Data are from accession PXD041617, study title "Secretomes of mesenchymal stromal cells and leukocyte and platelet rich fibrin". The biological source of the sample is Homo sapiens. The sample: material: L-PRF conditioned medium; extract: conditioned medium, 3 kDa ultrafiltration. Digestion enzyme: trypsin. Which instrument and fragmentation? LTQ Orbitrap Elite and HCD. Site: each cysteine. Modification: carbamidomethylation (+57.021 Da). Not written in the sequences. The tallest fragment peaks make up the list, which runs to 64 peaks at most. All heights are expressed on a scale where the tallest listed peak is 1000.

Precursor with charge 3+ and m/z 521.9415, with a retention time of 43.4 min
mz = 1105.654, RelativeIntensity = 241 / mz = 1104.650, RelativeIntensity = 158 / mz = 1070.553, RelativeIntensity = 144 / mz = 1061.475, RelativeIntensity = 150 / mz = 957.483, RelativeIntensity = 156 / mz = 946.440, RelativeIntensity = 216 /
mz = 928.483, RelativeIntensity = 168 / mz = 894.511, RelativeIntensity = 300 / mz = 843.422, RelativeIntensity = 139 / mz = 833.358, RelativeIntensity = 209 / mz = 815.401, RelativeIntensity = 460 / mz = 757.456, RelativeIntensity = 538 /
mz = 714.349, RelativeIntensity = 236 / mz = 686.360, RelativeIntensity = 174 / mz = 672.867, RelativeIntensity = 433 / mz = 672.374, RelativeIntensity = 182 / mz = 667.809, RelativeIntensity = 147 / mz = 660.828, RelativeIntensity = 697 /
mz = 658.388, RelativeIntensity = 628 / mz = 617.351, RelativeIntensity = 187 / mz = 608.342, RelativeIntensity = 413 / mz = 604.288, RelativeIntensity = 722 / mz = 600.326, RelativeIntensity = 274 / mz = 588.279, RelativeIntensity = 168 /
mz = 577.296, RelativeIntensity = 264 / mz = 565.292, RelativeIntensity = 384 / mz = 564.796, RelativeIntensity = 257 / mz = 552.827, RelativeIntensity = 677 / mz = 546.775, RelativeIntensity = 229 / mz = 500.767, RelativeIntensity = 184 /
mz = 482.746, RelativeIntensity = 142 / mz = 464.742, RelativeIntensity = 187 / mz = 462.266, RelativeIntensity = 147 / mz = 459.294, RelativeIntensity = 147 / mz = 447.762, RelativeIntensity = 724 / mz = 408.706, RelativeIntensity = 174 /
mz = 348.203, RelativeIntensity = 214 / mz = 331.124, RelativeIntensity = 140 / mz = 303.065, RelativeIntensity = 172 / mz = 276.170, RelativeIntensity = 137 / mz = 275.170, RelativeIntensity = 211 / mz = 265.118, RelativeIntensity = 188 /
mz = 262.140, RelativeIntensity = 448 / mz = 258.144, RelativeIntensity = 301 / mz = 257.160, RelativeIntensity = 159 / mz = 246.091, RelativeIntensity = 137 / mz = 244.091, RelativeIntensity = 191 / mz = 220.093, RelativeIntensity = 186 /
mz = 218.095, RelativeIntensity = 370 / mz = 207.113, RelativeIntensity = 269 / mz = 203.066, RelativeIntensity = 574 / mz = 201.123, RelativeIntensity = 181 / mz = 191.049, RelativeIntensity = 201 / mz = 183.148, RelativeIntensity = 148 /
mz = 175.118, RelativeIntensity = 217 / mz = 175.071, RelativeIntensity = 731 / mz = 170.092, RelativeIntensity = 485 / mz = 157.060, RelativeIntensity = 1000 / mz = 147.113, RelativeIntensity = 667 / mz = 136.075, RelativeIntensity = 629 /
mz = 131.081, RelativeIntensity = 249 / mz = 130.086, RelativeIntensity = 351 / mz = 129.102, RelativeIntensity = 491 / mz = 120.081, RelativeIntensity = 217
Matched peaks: 147.11 is y1 +K | 275.17 is y2 +Q | 459.29 is y4 +AL | 658.39 is y6 +AQ | 757.46 is y7 +V | 894.51 is y8 +H | 447.76 is y8(2+) | 1104.65 is y10 +PL | 552.83 is y10(2+) | 617.35 is y11(2+) +E | 203.07 is b2 +SD | 331.12 is b3 +Q | 129.10 is y1-H2O | 130.09 is y1-NH3 | 257.16 is y2-H2O | 258.14 is y2-NH3 | 608.34 is y11-H2O(2+) | 672.37 is y12-H2O(2+) | 672.87 is y12-NH3(2+) | 175.07 is a2 | 348.20 is PLH internal
Peptide matches: {"SDQEPLHVAQALQK": "99%"}
Elemental formula: C67H110N20O23 | Calculated mass: 1562.8053 Da | Mass error: -1.7 ppm | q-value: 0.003 | Protein's organism: Homo sapiens | Precursor neutral mass: 1562.803 Da | Specificity: one end was not made by the enzyme | Stretches of unproven order: S1-D2, P5-L6, A9-Q10, A11-L12